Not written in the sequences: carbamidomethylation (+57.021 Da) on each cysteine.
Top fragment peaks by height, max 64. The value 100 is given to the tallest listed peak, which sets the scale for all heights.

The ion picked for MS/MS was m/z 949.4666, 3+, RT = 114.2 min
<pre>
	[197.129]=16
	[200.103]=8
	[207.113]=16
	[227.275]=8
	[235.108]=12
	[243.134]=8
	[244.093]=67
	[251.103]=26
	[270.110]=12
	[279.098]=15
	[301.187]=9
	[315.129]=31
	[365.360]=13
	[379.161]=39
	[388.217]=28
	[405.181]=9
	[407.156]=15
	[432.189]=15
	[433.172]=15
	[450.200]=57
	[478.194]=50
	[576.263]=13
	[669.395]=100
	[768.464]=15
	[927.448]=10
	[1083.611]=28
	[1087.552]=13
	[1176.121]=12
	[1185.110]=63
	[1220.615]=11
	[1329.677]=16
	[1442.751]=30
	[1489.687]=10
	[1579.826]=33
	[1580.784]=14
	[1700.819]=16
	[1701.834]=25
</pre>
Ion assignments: {"y3+": 301.187, "y4+": 388.217, "y7+": 669.395, "y8+": 768.464, "y11+": 1083.611, "y13+": 1329.677, "y14+": 1442.751, "y15+": 1579.826, "y22++": 1185.110, "y23++": 1220.615, "b3+": 244.093, "b4+": 407.156, "b5+": 478.194, "y22-H2O++": 1176.121, "a4+": 379.161, "a5+": 450.200, "int(PV)": 197.129, "int(YA-CO)": 207.113, "int(YA)": 235.108, "int(DY-CO)": 251.103, "int(DY)": 279.098, "int(PVYTD)": 576.263}
Proposed peptide: GADYAPVYTDTLHLDMSDIVPAISGPK, probability 90%
Molecular formula: C127H196N30O42S
Calculated monoisotopic mass: 2845.3844 Da
Precursor error: -2.3 ppm
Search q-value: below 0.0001
Protein match: Aconitate hydratase (Pden_4301, A1BA21)
Order taken from the database: G1-D3, P6-L12, D15-M16, S17-I19, P21-I23, G25-K27

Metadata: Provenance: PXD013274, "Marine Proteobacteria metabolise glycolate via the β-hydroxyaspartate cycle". Species sampled: Paracoccus denitrificans PD1222. Conditions of this sample: strain: PD1222; material: cells; time: mid-exponential phase; extract: SDS lysate, tryptic peptides (SP3). Cleaved with trypsin. Mass spectrometer used: Q Exactive.